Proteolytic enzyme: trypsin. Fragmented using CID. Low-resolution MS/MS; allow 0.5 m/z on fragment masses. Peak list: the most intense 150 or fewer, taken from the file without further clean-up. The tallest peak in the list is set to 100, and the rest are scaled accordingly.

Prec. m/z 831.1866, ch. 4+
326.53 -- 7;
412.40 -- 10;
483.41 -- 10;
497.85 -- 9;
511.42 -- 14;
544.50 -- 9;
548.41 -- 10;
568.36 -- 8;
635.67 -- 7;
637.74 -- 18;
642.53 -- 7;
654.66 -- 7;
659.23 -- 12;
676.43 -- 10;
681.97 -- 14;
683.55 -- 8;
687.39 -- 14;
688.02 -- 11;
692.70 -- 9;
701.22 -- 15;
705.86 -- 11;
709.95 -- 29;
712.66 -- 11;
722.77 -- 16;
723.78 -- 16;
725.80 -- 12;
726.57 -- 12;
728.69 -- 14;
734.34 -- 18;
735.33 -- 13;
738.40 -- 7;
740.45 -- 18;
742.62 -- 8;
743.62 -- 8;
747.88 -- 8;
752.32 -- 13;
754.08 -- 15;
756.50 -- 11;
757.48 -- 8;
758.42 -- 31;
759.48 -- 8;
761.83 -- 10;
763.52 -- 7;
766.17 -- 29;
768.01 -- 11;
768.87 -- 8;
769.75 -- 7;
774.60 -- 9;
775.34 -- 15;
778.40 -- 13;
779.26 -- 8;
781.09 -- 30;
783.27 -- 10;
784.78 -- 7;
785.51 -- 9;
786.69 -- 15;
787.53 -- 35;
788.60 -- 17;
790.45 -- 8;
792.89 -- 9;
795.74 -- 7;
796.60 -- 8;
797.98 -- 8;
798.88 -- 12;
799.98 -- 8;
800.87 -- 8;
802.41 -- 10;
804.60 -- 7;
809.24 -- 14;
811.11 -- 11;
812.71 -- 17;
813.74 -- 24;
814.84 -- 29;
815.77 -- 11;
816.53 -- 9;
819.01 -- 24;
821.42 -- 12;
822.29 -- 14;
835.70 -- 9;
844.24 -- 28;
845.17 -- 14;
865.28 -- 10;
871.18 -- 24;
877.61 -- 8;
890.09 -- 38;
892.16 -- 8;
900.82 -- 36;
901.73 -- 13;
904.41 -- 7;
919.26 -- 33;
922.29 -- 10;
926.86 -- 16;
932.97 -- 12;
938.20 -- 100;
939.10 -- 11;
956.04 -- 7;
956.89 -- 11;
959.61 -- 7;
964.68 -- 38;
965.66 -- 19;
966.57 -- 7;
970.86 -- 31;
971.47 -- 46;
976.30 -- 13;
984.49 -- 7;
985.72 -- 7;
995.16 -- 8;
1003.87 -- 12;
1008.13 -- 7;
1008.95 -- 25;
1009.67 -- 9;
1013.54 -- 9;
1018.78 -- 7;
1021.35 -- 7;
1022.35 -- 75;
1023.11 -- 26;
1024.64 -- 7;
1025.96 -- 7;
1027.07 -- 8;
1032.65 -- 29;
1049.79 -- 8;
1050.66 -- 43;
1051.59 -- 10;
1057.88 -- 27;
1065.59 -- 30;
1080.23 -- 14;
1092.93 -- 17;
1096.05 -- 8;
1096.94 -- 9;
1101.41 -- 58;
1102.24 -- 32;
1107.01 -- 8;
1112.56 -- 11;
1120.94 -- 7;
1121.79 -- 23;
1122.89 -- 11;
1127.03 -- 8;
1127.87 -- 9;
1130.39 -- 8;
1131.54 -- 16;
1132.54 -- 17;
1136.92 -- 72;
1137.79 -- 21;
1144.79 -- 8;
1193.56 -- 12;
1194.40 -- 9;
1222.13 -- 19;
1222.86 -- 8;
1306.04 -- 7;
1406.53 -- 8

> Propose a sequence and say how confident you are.
KVAIVGSGPAGLASADQLNQAGHSVTVFERADR
Match probability: 0.99

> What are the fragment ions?
900.82: y16++
964.68: y17++
1022.35: y18++
1101.41: y20++
1136.92: y21++
758.42: y21+++
890.09: y26+++
1406.53: y28++
938.20: y28+++
970.86: y29+++
1065.59: y32+++
412.40: b4
511.42: b5
568.36: b6
1050.66: b12
1121.79: b13
761.83: b17++
1003.87: b22++
1051.59: b12 13C
1122.89: b13 13C